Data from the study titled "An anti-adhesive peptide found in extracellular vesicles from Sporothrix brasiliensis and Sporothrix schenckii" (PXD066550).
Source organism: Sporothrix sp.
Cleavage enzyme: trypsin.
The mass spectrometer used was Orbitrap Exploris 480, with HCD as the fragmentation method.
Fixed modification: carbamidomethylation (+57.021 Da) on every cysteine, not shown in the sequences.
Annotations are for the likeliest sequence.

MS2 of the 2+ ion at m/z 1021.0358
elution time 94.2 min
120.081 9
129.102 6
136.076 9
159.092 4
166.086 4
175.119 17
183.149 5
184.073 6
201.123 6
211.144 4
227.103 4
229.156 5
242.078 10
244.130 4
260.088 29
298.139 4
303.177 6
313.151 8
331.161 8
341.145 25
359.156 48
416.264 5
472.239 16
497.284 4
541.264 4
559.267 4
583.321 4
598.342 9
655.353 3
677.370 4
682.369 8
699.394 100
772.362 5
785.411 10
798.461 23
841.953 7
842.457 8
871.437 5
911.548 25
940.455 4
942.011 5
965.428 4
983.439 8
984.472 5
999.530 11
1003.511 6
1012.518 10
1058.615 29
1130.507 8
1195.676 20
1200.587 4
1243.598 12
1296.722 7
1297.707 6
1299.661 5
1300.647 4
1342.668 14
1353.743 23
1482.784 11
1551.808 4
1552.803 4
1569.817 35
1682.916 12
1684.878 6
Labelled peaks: 175.119 = y1, 303.177 = y2, 416.264 = y3, 699.394 = y5, 798.461 = y6, 911.548 = y7, 1058.615 = y8, 1195.676 = y9, 598.342 = y9++, 1296.722 = y10, 1353.743 = y11, 677.370 = y11++, 1482.784 = y12, 1569.817 = y13, 785.411 = y13++, 472.239 = b4, 559.267 = b5, 983.439 = b9, 1130.507 = b10, 1243.598 = b11, 1342.668 = b12, 682.369 = y5-NH3, 1551.808 = y13-H2O, 1552.803 = y13-NH3, 541.264 = b5-H2O, 965.428 = b9-H2O, 1012.518 = precursor-NH3++, 201.123 = TV internal, 497.284 = HFLV internal, 120.081 = immonium F, 159.092 = immonium W
Top candidate: [Carbamyl]-ETVVSEGTHFLVPWLQR
Reliability: 0.80
Next best: another sequence or form (confidence 0.20)
Observed mass: 2040.057 Da